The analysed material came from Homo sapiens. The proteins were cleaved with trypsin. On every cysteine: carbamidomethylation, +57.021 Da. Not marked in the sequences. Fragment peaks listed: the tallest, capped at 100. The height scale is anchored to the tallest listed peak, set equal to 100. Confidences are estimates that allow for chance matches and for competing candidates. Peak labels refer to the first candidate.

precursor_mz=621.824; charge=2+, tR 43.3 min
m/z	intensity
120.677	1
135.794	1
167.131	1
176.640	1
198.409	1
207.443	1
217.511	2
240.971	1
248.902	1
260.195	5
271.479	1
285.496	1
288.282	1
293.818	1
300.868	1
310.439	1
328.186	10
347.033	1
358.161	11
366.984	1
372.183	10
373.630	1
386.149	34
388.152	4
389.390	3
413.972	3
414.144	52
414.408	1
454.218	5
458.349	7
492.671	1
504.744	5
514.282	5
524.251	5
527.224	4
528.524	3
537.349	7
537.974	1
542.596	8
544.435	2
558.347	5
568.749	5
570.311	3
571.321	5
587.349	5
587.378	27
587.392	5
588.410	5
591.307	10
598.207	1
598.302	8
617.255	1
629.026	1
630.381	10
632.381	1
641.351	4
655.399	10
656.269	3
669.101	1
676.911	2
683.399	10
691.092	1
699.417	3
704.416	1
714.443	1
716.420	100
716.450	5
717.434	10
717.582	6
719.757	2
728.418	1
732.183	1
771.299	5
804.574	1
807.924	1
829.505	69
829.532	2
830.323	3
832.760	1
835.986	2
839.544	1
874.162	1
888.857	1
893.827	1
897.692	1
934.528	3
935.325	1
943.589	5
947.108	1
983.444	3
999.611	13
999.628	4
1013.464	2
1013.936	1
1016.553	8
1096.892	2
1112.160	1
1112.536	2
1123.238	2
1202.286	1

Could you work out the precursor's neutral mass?
With 1.00728 as the proton mass, (m/z − 1.00728) × 2 = 1241.633 Da.

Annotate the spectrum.
260.20 = y2 +IK, 587.38 = y5 +EVV, 716.42 = y6 +E, 829.51 = y7 +I, 999.61 = y9 +GI, 414.14 = b3 +Y(+79.97)GI, 527.22 = b4 +I, 656.27 = b5 +E, 983.44 = b8 +EVV, 386.15 = a3, 328.19 = EVV internal, 358.16 = EEV internal

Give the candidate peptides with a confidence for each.
Y(+79.97)GIIEEVVIK
How sure: 99%
Competing matches: none close